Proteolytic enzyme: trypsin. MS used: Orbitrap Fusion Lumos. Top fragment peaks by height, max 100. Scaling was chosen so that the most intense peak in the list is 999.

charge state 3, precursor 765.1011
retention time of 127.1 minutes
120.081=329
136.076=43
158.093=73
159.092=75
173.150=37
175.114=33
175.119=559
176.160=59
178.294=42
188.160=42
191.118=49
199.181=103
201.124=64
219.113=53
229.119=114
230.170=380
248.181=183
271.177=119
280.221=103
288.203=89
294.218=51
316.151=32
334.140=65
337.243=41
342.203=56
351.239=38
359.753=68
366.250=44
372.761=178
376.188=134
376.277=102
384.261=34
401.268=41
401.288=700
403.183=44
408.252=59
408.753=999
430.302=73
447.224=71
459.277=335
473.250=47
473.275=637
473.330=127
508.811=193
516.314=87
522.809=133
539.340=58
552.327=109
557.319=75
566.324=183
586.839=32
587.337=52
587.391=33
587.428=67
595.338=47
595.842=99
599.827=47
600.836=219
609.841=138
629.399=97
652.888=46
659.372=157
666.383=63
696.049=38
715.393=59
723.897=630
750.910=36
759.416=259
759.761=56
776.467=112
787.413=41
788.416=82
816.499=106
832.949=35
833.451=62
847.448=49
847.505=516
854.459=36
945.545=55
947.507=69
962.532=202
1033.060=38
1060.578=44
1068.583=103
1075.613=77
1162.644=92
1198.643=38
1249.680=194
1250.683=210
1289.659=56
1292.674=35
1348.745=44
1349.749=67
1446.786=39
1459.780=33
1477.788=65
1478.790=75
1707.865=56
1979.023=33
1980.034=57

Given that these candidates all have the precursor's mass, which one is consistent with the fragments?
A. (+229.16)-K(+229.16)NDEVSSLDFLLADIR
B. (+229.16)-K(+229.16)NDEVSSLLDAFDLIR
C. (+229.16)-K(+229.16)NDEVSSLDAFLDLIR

Final answer: C, (+229.16)-K(+229.16)NDEVSSLDAFLDLIR. How many b and y ions does each candidate match? 22 for A, 21 for B and 28 for C.

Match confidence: 99%
Matched peaks: 408.753 = b3++; 401.288 = y3; 473.275 = b4++; 723.897 = b9++; 175.119 = y1; 847.505 = y7; 230.170 = whole tag; 120.081 = imm(F); 759.416 = b10++; 600.836 = b7-H2O++; 1250.683 = y11 isotope; 962.532 = y8; 1249.680 = y11; 566.324 = b6++; 609.841 = b7++; 376.188 = internal-FLD; 522.809 = b5++; 271.177 = y2-NH3; 229.119 = internal-EV; 776.467 = y6; 816.499 = b3; 629.399 = y5; 1162.644 = y10; 288.203 = y2; 516.314 = y4; 1075.613 = y9; 557.319 = b6-H2O++; 1478.790 = y13 isotope; 158.093 = y1-NH3; 447.224 = internal-LDAF; 1349.749 = y12 isotope; 587.428 = b1; 1477.788 = y13; 334.140 = internal-DAF; 201.124 = internal-SL; 666.383 = b8++; 833.451 = b11++ isotope; 342.203 = internal-LDL; 945.545 = b4; 219.113 = internal-AF; 294.218 = b1++; 191.118 = internal-AF-CO; 1348.745 = y12; 403.183 = internal-EVSS; 1446.786 = b9; 351.239 = b2++; 832.949 = b11++; 384.261 = y3-NH3; 1459.780 = y13-H2O; 316.151 = internal-EVS